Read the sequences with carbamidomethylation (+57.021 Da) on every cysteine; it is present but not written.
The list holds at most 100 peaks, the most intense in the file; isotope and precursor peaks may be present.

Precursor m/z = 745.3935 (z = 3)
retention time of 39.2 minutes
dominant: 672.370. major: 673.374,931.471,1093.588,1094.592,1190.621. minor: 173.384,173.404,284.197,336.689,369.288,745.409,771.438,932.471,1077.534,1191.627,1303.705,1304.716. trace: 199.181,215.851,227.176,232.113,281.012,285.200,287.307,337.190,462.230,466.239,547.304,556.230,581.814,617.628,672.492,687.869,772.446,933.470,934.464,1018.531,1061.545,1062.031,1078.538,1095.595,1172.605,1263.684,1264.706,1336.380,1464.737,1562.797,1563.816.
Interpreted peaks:
| m/z | ion |
|---|---|
| 672.370 | y6 |
| 673.374 | y6 M+1 |
| 1190.621 | b11 |
| 931.471 | y8 |
| 1191.627 | b11 M+1 |
| 284.197 | internal GLI |
| 932.471 | y8 M+1 |
| 1303.705 | b12 |
| 336.689 | y6(2+) |
| 771.438 | y7 |
| 1304.716 | b12 M+1 |
| 1077.534 | b10 |
| 227.176 | internal LI |
| 1078.538 | b10 M+1 |
| 199.181 | internal LI-CO |
| 772.446 | y7 M+1 |
| 933.470 | y8 M+2 |
| 462.230 | y4 |
| 1562.797 | b14 |
| 1172.605 | b11-H2O |
| 337.190 | y6(2+) M+1 |
| 285.200 | internal GLI M+1 |
| 466.239 | y8(2+) |
Likeliest peptide: ISFYIAHTSGLICVPLTGER (confidence 90%)
Chemical formula: C101H160N26O29S | Calculated mass: 2233.1565 Da | Mass error: +1.0 ppm | Share of listed intensity explained: 60% | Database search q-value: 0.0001 | Observed mass: 2233.159 Da | Order not fixed by the main ion series: I1-G10, P15-L16, T17-R20

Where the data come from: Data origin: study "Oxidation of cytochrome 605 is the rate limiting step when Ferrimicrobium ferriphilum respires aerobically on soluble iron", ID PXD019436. Derived from Ferrimicrobium acidiphilum DSM 19497. Experimental condition: run type: fraction series; strain: DSM 19497; material: cells; fraction: basic reverse phase fraction 06. The proteins were cleaved with trypsin. Peptides were fragmented with HCD and the spectra were recorded on Orbitrap Fusion.